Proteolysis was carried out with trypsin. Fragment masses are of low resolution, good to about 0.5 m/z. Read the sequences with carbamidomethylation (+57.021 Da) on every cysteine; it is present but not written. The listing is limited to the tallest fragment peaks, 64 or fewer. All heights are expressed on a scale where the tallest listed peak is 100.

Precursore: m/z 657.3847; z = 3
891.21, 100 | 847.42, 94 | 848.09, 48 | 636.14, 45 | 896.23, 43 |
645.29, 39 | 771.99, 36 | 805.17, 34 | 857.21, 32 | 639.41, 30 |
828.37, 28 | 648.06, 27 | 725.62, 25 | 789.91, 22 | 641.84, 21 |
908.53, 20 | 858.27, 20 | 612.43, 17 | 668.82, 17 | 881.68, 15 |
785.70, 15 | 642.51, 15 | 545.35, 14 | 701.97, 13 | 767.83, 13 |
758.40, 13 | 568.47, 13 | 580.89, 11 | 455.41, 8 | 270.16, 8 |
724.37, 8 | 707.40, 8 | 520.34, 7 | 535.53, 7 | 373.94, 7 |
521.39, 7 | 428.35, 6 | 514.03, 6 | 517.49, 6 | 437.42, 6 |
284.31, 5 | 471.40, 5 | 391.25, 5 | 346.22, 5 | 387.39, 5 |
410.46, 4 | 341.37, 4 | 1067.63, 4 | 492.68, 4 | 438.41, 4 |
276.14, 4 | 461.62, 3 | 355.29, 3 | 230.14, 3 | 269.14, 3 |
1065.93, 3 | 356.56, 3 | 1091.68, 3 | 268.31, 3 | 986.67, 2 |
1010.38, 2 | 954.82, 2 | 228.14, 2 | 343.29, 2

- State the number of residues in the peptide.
  The peptide is 19 residues long.

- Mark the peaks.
  455.41 → y4+
228.14 → y4++
568.47 → y5+
341.37 → y6++
881.68 → y8+
771.99 → y14++
828.37 → y15++
428.35 → b5+
707.40 → b7+
545.35 → b11++
580.89 → b12++
645.29 → b13++
701.97 → b14++
758.40 → b15++
908.53 → b18++

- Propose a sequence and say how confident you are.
  #1 GSGLILR(+10.01)PDVAAEIIQATK(+8.01) | high, 99%

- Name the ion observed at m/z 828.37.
  The peak at m/z 828.37 is assigned to y15++, which represents the last 15 residues (ILRPDVAAEIIQATK), charge 2+.